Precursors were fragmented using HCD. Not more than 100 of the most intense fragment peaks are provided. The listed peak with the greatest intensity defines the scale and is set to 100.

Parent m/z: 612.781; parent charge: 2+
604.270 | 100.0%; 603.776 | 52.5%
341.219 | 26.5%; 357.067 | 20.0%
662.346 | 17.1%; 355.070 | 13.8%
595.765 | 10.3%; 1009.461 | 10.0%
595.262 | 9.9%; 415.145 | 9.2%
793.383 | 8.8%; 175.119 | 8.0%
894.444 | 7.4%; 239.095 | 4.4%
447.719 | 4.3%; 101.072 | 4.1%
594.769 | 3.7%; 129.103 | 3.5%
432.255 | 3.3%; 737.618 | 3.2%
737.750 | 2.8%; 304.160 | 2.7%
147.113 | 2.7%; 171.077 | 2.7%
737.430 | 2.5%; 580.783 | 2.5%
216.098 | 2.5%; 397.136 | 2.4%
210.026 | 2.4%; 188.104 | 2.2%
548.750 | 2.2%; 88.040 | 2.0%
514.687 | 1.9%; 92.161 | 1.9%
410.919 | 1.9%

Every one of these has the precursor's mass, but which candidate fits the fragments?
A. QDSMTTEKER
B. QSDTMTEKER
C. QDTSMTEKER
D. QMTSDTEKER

QSDTMTEKER, choice B. Matched b and y ions per candidate: 7 for A, 10 for B, 6 for C and 5 for D.

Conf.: very strong, 99%
Marked peaks:
175.119,y1
304.160,y2
432.255,y3
662.346,y5
793.383,y6
894.444,y7
447.719,y7^2
1009.461,y8
548.750,y9^2
216.098,b2
415.145,b4-17
101.072,a1
188.104,a2
603.776,p-18^2
604.270,p-17^2
88.040,immonium D